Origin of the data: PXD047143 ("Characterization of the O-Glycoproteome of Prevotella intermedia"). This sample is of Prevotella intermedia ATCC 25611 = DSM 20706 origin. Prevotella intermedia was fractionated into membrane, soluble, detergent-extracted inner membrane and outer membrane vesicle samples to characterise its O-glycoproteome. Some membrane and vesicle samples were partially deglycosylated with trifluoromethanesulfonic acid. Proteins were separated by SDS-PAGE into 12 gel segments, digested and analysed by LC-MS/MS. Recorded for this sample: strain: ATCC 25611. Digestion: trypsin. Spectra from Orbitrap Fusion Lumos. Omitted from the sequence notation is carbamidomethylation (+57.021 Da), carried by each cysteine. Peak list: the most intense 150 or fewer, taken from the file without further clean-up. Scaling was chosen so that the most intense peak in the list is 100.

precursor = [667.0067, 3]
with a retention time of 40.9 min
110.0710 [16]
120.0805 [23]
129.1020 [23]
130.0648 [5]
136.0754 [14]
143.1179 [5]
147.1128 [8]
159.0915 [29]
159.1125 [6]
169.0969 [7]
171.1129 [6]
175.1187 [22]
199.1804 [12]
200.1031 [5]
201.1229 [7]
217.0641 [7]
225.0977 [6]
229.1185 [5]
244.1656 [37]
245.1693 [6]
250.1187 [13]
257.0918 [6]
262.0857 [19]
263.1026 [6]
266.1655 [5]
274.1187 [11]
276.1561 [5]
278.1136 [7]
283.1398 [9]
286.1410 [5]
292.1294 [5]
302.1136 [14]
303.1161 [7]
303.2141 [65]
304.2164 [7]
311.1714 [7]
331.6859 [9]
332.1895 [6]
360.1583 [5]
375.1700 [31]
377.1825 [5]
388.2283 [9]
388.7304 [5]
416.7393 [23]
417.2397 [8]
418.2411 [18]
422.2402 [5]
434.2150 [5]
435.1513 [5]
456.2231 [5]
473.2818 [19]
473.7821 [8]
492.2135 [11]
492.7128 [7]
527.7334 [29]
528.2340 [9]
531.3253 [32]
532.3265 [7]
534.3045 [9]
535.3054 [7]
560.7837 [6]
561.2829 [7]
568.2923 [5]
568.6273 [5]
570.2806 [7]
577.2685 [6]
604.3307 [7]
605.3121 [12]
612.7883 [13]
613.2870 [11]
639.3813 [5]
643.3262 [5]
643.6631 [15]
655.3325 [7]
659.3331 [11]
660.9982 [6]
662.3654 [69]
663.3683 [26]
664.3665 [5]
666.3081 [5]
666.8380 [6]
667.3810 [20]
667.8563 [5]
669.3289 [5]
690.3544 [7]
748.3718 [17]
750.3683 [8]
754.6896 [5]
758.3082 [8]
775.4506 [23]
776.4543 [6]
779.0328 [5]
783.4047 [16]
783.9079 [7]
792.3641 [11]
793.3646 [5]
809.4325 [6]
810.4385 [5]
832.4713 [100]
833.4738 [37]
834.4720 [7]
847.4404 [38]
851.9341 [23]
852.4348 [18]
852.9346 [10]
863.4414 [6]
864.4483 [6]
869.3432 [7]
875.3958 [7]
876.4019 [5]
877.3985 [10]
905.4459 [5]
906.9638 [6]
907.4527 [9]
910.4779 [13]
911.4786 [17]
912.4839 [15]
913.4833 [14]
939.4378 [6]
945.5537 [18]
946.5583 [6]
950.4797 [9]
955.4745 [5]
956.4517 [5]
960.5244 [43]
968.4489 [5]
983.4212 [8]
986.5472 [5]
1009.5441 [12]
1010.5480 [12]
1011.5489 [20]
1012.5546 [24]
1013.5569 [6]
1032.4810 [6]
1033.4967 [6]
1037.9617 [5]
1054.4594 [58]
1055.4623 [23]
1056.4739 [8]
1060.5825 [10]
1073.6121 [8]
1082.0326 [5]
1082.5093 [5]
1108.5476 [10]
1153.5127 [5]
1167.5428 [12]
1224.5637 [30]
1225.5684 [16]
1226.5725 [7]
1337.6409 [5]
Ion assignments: y1 +R (175.12), y2 +K (303.21), y3 +D (418.24), y4 +L (531.33), y4^2+ (266.17), y5 +M (662.37), y5^2+ (331.69), y6 +L (775.45), y6^2+ (388.23), y7 +G (832.47), y7^2+ (416.74), y8 +L (945.55), y8^2+ (473.28), y9 +D (1060.58), y10^2+ +F (604.33), y12^2+ +GD (690.35), y14^2+ +SV (783.40), y15^2+ +H (851.93), y15^3+ (568.29), y17^3+ +PQ (643.33), b2 +AP (169.10), b4 +QH (434.22), b8 (792.36), b9 +F (939.44), b10 +D (1054.46), b10^2+ (527.73), b11 +L (1167.54), b12 +G (1224.56), b12^2+ (612.79), b13 +L (1337.64), b13^2+ (669.33), y16-H2O^2+ (906.96), y16-NH3^2+ (907.45), b7-H2O (659.33), prec-H2O^3+ (661.00), int(LG-CO) (143.12), int(LG) (171.11), int(DL-CO) (201.12), int(HS) (225.10), int(DL) (229.12), int(DF) (263.10), int(DLG) (286.14), int(MLD) (360.16), int(GDFD) (435.15), immonium H (110.07), immonium F (120.08), y2 isotope (304.22), y5^2+ isotope (332.19), y6^2+ isotope (388.73), y7^2+ isotope (417.24), y8^2+ isotope (473.78), b10^2+ isotope (528.23), y4 isotope (532.33), y15^3+ isotope (568.63), b12^2+ isotope (613.29), y5 isotope (663.37), y5 2nd isotope (664.37), y6 isotope (776.45), y14^2+ isotope (783.91), b8 isotope (793.36), y7 isotope (833.47), y7 2nd isotope (834.47), y15^2+ isotope (852.43), y15^2+ 2nd isotope (852.93), y8 isotope (946.56), b10 isotope (1055.46), b10 2nd isotope (1056.47), b12 isotope (1225.57), b12 2nd isotope (1226.57)
Likeliest peptide: APQHSVGDFDLGLMLDKR, confident
Backbone bonds with an ion: 15 of 17; Order not shown by the fragments: S5-V6, G7-D8